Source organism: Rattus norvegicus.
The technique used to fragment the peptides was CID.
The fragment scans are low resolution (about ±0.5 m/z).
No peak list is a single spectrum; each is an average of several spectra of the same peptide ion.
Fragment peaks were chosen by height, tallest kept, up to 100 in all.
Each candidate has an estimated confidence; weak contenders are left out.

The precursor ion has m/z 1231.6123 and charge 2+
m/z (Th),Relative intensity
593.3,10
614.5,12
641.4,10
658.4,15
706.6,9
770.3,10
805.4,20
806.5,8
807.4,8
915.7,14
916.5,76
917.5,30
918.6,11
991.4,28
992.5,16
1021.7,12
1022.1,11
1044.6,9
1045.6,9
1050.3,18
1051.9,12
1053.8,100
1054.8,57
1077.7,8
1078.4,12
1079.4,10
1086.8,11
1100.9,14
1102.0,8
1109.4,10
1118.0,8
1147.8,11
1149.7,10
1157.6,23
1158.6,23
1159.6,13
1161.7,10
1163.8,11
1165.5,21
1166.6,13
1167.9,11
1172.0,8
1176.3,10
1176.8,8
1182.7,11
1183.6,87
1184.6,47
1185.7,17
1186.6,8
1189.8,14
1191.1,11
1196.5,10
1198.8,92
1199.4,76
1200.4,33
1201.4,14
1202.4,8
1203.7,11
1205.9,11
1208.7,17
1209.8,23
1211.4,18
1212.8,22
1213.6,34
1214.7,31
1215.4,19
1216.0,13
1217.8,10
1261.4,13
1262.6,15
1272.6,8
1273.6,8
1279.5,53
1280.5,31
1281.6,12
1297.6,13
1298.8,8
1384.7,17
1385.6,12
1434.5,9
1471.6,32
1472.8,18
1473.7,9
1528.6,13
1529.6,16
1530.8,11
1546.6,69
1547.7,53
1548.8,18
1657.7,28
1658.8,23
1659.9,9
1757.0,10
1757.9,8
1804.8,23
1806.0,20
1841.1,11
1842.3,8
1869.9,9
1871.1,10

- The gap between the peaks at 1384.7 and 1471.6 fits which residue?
  The distance between the peaks is 86.9, which fits the residue mass of serine (S), 87.0.

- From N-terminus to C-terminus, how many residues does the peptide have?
  Residue count: 22.

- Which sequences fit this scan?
  1. HGSYNVFWSSNPGLPLLTDMVK: almost certain, 99%

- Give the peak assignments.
  593.3 y5, 658.4 b6, 805.4 b7, 806.5 b7 isotope, 916.5 y8, 917.5 y8 isotope, 991.4 b8, 992.5 b8 isotope, 1078.4 b9, 1079.4 b9 isotope, 1165.5 b10, 1166.6 b10 isotope, 1183.6 y11, 1184.6 y11 isotope, 1261.4 b11-H2O, 1279.5 b11, 1280.5 b11 isotope, 1297.6 y12, 1384.7 y13, 1385.6 y13 isotope, 1471.6 y14, 1528.6 b14-H2O, 1529.6 b14-NH3, 1546.6 b14, 1547.7 b14 isotope, 1657.7 y15, 1658.8 y15 isotope, 1804.8 y16, 1806.0 y16 isotope, 1869.9 b17, 1871.1 b17 isotope

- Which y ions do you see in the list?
  y5, y8, y11, y12, y13, y14, y15 and y16.